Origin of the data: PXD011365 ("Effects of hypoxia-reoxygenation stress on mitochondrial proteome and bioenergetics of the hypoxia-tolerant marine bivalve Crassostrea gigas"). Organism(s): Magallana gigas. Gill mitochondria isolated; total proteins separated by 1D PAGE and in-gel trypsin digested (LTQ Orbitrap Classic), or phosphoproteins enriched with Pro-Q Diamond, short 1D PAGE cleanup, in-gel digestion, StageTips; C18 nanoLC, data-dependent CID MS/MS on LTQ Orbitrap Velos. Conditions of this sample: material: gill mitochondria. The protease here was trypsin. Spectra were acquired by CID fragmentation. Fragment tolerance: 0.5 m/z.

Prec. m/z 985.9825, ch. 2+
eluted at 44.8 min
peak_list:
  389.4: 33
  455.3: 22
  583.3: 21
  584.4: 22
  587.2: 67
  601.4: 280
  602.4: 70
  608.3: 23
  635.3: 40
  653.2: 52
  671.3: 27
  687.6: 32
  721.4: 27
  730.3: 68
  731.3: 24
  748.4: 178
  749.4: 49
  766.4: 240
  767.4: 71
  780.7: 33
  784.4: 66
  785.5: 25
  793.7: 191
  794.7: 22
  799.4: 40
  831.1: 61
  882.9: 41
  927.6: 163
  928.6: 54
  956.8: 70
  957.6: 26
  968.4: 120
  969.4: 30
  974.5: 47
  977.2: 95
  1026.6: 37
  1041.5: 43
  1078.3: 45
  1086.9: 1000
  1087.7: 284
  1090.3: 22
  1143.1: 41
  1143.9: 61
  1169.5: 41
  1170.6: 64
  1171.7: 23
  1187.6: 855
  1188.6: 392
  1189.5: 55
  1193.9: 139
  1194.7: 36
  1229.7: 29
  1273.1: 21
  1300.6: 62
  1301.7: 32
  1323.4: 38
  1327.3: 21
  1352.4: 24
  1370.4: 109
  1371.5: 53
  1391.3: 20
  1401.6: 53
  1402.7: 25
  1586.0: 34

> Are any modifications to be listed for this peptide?
No, nothing to report.

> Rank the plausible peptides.
  FYTSATIPYPNDPDNKK, probability 99%

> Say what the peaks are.
y_3+ at 389.4, y_5-H2O+ at 583.3, y_5-NH3+ at 584.4, y_5+ at 601.4, y_5+ isotope at 602.4, b_6-H2O+ at 653.2, b_6+ at 671.3, b_7-H2O+ at 766.4, b_7-H2O+ isotope at 767.4, b_7+ at 784.4, b_7+ isotope at 785.5, y_15++ at 831.1, y_8+ at 927.6, y_8+ isotope at 928.6, precursor-H2O++ at 977.2, b_9-H2O+ at 1026.6, y_10-H2O+ at 1169.5, y_10-NH3+ at 1170.6, y_10-NH3+ isotope at 1171.7, y_10+ at 1187.6, y_10+ isotope at 1188.6, y_11+ at 1300.6, y_11+ isotope at 1301.7, b_12+ at 1370.4, b_12+ isotope at 1371.5, y_12+ at 1401.6, y_12+ isotope at 1402.7

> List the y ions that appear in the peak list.
y3, y5, y8, y10, y11, y12 and y15.

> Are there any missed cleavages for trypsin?
After K16; 1 in total.

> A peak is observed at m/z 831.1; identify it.
At m/z 831.1: y_15++, corresponding to the last 15 residues (TSATIPYPNDPDNKK), charge 2+.